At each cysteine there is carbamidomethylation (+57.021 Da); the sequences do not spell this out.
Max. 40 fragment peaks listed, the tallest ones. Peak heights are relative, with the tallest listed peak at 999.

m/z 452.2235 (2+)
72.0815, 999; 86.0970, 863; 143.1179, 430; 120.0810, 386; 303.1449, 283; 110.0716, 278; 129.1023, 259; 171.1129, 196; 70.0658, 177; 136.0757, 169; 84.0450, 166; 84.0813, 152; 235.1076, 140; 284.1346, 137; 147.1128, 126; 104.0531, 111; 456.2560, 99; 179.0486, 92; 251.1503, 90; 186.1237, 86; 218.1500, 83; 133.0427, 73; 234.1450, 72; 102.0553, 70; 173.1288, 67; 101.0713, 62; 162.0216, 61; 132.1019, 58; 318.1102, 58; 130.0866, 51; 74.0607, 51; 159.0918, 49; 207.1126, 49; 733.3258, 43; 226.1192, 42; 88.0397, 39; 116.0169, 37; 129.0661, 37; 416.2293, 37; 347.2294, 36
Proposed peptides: no peptide assigned
Observed mass: 902.432 Da

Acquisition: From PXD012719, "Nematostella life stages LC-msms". Sample organism: Nematostella vectensis. The study compares proteomes, especially toxin abundances, across life stages of the sea anemone Nematostella vectensis. Unfertilized eggs (4 replicates) were re-run separately from other stages to avoid carry-over of abundant adult toxins, and one adult female sample was re-run for comparability with the earlier dataset. Enzyme: trypsin. Spectra were acquired on Q Exactive. The software merged each recognised isotope cluster into one peak at charge 1.